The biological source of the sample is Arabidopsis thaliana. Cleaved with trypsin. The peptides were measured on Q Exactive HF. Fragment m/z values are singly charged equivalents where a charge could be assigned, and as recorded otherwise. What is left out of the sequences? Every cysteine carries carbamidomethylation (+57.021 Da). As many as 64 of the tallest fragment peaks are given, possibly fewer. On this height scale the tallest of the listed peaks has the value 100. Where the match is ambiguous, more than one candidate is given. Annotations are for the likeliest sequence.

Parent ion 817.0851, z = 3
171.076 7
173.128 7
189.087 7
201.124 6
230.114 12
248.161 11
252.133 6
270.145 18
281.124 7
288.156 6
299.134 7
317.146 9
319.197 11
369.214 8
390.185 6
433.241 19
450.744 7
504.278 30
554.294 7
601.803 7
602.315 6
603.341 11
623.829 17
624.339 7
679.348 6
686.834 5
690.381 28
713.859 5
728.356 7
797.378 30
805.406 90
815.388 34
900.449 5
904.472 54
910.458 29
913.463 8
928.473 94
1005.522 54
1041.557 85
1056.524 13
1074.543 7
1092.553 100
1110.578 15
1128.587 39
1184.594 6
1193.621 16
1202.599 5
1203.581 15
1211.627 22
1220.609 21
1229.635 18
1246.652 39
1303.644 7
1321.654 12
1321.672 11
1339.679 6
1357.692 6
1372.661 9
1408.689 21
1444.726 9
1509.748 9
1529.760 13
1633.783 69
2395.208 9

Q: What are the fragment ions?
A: 248.161 -> y2; 319.197 -> y3; 433.241 -> y4; 504.278 -> y5; 603.341 -> y6; 690.381 -> y7; 805.406 -> y8; 904.472 -> y9; 1005.522 -> y10; 1092.553 -> y11; 1220.609 -> y12; 1321.654 -> y13; 1408.689 -> y14; 554.294 -> b5; 728.356 -> b7; 815.388 -> b8; 928.473 -> b9; 1041.557 -> b10; 1128.587 -> b11; 1229.635 -> b12; 1357.692 -> b13; 679.348 -> b13²⁺; 1444.726 -> b14; 1074.543 -> y11-H2O; 1202.599 -> y12-H2O; 1203.581 -> y12-NH3; 601.803 -> y12-H2O²⁺; 1303.644 -> y13-H2O; 797.378 -> b8-H2O; 910.458 -> b9-H2O; 1110.578 -> b11-H2O; 1211.627 -> b12-H2O; 1339.679 -> b13-H2O; 713.859 -> b14-H2O²⁺; 171.076 -> ST-H2O internal; 173.128 -> SI-CO internal; 189.087 -> ST internal; 201.124 -> SI internal; 230.114 -> TQ internal; 270.145 -> SSI-H2O internal; 288.156 -> SSI internal; 299.134 -> STQ-H2O internal; 317.146 -> STQ internal

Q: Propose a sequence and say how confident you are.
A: KPEAQSSSILSTQSTVDSVANATK [0.99]